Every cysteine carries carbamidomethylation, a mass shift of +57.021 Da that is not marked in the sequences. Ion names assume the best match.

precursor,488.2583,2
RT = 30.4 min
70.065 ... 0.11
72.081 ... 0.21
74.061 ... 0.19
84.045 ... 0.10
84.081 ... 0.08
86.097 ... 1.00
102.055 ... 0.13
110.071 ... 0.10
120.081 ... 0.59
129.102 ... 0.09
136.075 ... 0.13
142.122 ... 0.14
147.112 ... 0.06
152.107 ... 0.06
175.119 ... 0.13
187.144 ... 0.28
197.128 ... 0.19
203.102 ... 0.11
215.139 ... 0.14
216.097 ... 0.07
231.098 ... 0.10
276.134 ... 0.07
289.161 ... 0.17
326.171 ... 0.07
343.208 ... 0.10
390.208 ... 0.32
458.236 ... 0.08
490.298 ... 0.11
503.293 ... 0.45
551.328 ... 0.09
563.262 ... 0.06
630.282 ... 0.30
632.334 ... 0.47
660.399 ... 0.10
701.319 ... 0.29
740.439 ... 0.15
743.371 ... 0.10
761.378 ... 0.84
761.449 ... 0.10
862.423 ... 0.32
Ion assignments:
| m/z | ion |
|---|---|
| 175.119 | y1 +R |
| 289.161 | y3 +GG |
| 390.208 | y4 +T |
| 503.293 | y5 +L |
| 632.334 | y6 +E |
| 761.378 | y7 +E |
| 862.423 | y8 +T |
| 215.139 | b2 +LT |
| 743.371 | y7-H2O |
| 197.128 | b2-H2O |
| 326.171 | b3-H2O |
| 187.144 | a2 |
| 203.102 | int(TE-CO) |
| 216.097 | int(TGG) |
| 231.098 | int(TE) |
| 74.061 | T immonium |
| 84.045 | E-H2O immonium |
| 86.097 | L/I immonium |
| 102.055 | E immonium |
Best match: LTEELTGGR
Confidence in the match: 0.99
Other candidates: nothing close
PTMs: none; Formula: C40H70N12O16; Matched intensity: 63%; Bonds covered: 7 of 8; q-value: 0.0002; Source protein: Prolyl oligopeptidase (S09 family) (A0A3Q0KVF2); Organism: Schistosoma mansoni; Precursor neutral mass: 974.502 Da; Order taken from the database: none

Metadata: The material is from Schistosoma mansoni. The sample: material: esophageal fragment of adult worm; time: adult, 45 days after mouse infection. Digestion of the proteins employed trypsin. MS used: Q Exactive HF.